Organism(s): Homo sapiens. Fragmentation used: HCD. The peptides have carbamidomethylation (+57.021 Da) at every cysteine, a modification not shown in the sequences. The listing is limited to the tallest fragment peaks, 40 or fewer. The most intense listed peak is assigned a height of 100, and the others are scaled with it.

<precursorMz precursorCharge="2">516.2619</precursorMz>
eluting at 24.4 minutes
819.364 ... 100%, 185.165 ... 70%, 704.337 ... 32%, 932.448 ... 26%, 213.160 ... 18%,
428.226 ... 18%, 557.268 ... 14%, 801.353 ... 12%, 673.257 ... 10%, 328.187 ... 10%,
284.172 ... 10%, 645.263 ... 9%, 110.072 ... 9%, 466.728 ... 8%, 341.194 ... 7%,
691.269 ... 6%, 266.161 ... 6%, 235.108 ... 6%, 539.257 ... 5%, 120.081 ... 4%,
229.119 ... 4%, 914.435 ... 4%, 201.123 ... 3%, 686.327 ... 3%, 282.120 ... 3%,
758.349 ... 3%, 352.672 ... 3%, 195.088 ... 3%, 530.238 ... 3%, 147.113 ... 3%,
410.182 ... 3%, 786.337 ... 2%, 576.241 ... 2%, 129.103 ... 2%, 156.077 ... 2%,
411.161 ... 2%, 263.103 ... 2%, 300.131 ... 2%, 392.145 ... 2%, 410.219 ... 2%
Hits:
1. VLDFESGHK - 0.99
Precursor error: +0.9 ppm; Cleavages seen: 8 of 8; Protein match: DDB1- and CUL4-associated factor 8 (DCAF8, Q5TAQ9); Protein positions: 228-236; Organism: Homo sapiens; Observed mass: 1030.509 Da; Order not fixed by the main ion series: none
Peak annotations:
110.07  H immonium
120.08  F immonium
129.10  y1-H2O+
147.11  y1+
185.17  a2+
195.09  internal GH
201.12  internal LD-CO
213.16  b2+
229.12  internal LD
235.11  internal DF-CO
263.10  internal DF
266.16  y2-H2O+
282.12  internal SGH
284.17  y2+
328.19  b3+
341.19  y3+
352.67  y6++
392.15  internal DFE
410.18  y7++
410.22  y4-H2O+
411.16  internal ESGH
428.23  y4+
466.73  y8++
539.26  y5-H2O+
557.27  y5+
686.33  y6-H2O+
704.34  y6+
801.35  y7-H2O+
819.36  y7+
914.44  y8-H2O+
932.45  y8+